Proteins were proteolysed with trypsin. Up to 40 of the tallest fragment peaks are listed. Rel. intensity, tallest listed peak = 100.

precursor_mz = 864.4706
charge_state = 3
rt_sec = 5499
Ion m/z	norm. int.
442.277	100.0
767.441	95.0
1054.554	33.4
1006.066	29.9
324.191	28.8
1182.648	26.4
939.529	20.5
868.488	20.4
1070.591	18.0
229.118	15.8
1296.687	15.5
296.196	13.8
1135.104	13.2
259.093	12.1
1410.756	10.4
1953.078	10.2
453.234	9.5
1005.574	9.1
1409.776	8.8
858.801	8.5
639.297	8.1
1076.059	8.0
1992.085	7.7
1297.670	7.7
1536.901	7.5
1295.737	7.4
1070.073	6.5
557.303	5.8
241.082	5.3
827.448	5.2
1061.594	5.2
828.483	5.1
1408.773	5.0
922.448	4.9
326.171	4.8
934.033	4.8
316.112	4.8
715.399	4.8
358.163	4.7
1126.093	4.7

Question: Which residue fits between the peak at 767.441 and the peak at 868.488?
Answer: The difference is 101.047, which corresponds to threonine (T), residue mass 101.048.

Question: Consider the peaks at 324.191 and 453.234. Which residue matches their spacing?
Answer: The match is glutamate (E): gap 129.043, residue mass 129.043.

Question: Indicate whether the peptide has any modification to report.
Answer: Yes, the peptide carries cyclisation to pyroglutamate on the N-terminus.

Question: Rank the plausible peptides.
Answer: (pyro)-QLVEEGSTLDKIIKDATPLDPIGR 0.99

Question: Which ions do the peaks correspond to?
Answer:
int VE 229.118
int EE-H2O 241.082
int EE 259.093
a3 296.196
int EEG 316.112
b3 324.191
int PLD 326.171
int VEE 358.163
y4 442.277
b4 453.234
y5 557.303
b6 639.297
y7 767.441
parent-NH3+++ 858.801
y8 868.488
b9-H2O 922.448
y9 939.529
y19++ 1005.574
y10 1054.554
y21-NH3++ 1126.093
y11 1182.648
y12 1295.737
y14 1536.901

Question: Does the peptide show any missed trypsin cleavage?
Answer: Yes, 2: after K11 and K14.

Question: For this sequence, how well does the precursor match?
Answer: Since the calculated m/z is 864.4691, the error works out to +1.8 ppm.

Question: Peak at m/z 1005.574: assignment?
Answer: That's y19++ at m/z 1005.574, in other words the last 19 residues (GSTLDKIIKDATPLDPIGR), charge 2+.

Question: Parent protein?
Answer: Ubiquitin carboxyl-terminal hydrolase (SMACR_00977, A0A8S8ZP99), residues 128 to 151.